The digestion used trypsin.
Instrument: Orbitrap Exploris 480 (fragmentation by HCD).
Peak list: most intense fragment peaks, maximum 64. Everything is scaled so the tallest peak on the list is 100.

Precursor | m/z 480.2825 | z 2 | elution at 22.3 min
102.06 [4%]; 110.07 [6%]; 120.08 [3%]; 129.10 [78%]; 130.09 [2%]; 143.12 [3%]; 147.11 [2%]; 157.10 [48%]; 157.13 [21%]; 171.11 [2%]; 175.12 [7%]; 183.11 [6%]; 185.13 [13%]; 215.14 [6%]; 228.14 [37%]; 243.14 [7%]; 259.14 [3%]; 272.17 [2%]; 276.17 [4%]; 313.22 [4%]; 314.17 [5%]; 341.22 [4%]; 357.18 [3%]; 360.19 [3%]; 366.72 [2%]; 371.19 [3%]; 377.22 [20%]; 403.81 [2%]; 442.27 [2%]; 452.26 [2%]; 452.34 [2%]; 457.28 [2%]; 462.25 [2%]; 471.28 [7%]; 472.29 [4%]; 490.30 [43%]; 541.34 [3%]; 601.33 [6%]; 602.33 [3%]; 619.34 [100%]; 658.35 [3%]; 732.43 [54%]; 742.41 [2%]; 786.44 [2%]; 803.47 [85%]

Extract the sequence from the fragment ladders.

Precursor record: m/z 480.2825 | charge 2+ | neutral mass 958.550 Da.

We read the y series from the C-terminus, starting from water plus a proton (19.018):
y1 175.12: +156.10 = R
y2 276.17: +101.05 = T
y3 377.22: +101.05 = T
y4 490.30: +113.08 = L/I
y5 619.34: +129.04 = E
y6 732.43: +113.09 = L/I
y7 803.47: +71.04 = A
From the end of the y ladder to the whole peptide (MH+): 156.09 = perhaps R, or G + V (order unknown)

b fragments, read from the N-terminus, starting with one proton (1.007):
b ion 157.10: +156.09 = perhaps R, or G + V (order unknown)
b ion 228.14: +71.04 = A
b ion 341.22: +113.08 = L/I

Together the steps give <gap 156.09>ALELTTR, with each open stretch written as its mass. Read L as L or I.

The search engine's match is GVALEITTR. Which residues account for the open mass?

Gap 156.09 -> GV (156.090)
The whole peptide comes to 958.545 Da, against 958.550 measured.

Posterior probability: 0.99
Interpreted peaks: 619.34 is y5, 803.47 is y7, 129.10 is a2, 732.43 is y6, 157.10 is b2, 490.30 is y4, 228.14 is b3, 157.13 is internal AL-CO, 377.22 is y3, 185.13 is internal AL, 471.28 is precursor-H2O++, 175.12 is y1, 243.14 is internal LE, 601.33 is y5-H2O, 215.14 is internal IT, 314.17 is internal ALE, 472.29 is y4-H2O, 276.17 is y2, 341.22 is b4, 313.22 is a4, 102.06 is E immonium, 259.14 is y2-NH3, 143.12 is internal VA-CO, 360.19 is y3-NH3, 786.44 is y7-NH3, 366.72 is y6++, 171.11 is internal VA